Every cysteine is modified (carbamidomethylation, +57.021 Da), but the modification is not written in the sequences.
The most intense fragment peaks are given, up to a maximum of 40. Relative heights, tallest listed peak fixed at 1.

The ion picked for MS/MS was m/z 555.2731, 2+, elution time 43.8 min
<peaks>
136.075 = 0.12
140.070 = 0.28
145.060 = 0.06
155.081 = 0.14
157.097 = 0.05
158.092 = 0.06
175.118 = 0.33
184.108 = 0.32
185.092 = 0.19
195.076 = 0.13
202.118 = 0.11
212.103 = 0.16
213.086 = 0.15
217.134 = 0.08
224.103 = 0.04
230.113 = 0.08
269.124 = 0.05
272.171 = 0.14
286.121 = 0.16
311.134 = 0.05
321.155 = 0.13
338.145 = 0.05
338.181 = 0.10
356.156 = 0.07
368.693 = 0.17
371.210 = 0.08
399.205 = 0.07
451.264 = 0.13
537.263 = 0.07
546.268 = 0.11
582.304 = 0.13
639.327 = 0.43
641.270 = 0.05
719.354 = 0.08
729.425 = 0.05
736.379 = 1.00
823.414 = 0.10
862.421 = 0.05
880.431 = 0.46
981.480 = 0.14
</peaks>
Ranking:
#1 QTGSPGMIYR | secure
Modified residues: none
Molecular formula: C47H76N14O15S
Backbone bonds with an ion: 9 of 9
From protein: Isoform 2 of Voltage-gated potassium channel subunit beta-2 (KCNAB2, Q13303-2)
Species: Homo sapiens
Residues whose order the peaks leave open: none
Assigned peaks: 736.379 [y6], 880.431 [y8], 639.327 [y5], 175.118 [y1], 185.092 [SP internal], 368.693 [y6++], 212.103 [b2-H2O], 286.121 [PGM internal], 213.086 [b2-NH3], 155.081 [PG internal], 981.480 [y9], 451.264 [y3], 582.304 [y4], 321.155 [y2-NH3], 136.075 [immonium Y], 546.268 [precursor-H2O++], 202.118 [a2], 823.414 [y7], 338.181 [y2], 719.354 [y6-NH3], 230.113 [b2], 399.205 [PGMI internal], 356.156 [b4-H2O], 145.060 [GS internal], 158.092 [y1-NH3], 269.124 [b3-H2O], 641.270 [b7-H2O], 157.097 [SP-CO internal], 862.421 [y8-H2O]

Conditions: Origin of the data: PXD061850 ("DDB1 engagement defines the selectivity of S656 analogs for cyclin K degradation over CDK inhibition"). Organism of origin: Homo sapiens. The sample: strain: OCI-AML5; material: cells. Protease used: trypsin. These are HCD spectra acquired on Q Exactive HF.